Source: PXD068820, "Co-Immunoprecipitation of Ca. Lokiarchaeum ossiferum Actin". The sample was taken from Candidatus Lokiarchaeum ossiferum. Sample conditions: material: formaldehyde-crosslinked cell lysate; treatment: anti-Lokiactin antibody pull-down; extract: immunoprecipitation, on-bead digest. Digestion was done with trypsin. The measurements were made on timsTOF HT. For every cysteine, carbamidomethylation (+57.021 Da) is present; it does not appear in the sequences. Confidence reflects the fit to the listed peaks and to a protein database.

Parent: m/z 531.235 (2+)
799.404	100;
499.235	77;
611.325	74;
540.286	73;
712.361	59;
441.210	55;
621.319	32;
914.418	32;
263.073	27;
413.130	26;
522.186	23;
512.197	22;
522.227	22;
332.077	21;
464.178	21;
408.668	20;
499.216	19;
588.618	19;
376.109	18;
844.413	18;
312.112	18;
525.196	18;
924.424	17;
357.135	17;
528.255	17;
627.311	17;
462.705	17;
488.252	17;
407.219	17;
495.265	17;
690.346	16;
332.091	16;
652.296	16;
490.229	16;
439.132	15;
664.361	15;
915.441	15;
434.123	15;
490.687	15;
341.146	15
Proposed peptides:
  M[Oxidation]DSTAVYMK, 99%
Elemental formula: C44H72N10O16S2; Calculated monoisotopic mass: 1060.4569 Da; Bond coverage: 6 of 8; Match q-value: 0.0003; Precursor neutral mass: 1060.455 Da
Peak identities:
- y3, 441.210
- y4, 540.286
- y5, 611.325
- y6, 712.361
- y7, 799.404
- y8, 914.418
- b2, 263.073
- b5, 522.186
- b3-H2O, 332.091
- prec-CH4SO++, 499.235
- prec-H2O++, 522.227